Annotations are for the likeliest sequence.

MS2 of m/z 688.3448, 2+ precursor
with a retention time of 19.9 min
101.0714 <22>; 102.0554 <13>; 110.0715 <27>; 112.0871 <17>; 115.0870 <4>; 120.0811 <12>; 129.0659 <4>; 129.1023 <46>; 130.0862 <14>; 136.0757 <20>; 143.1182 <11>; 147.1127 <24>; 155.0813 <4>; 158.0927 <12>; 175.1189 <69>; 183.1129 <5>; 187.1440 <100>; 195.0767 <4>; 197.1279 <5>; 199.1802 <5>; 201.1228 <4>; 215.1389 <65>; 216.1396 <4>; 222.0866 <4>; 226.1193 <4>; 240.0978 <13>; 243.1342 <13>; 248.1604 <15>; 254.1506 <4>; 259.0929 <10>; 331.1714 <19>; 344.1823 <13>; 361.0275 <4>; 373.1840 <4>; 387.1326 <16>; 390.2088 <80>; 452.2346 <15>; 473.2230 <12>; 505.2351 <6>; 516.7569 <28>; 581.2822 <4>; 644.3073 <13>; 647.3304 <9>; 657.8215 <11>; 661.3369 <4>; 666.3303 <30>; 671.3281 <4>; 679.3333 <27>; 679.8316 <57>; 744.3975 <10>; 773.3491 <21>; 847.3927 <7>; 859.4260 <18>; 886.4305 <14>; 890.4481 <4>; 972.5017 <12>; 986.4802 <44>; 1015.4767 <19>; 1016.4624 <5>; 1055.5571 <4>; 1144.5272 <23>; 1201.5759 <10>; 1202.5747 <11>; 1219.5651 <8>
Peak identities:
y1 175.12
y3 390.21
y4 505.24
y5 661.34
y5++ 331.17
y7++ 452.23
y8++ 516.76
y9++ 581.28
b2 215.14
b3 344.18
b4 473.22
b8 986.48
b10 1201.58
y1-NH3 158.09
y3-NH3 373.18
y5-NH3 644.31
y6-NH3 773.35
y7-NH3 886.43
y8-NH3 1015.48
y9-NH3 1144.53
b2-H2O 197.13
a2 187.14
p-H2O++ 679.33
p-NH3++ 679.83
int. LE 243.13
int. EE 259.09
imm. E 102.06
imm. R-NH3 112.09
b2 13C 216.14
b10 13C 1202.57
Plausible peptides:
* TLEEIERDTNR: near certain
Precursor mass error: +0.8 ppm; Share of listed intensity explained: 65%

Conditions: Proteins were proteolysed with trypsin. For these measurements the instrument was Q Exactive.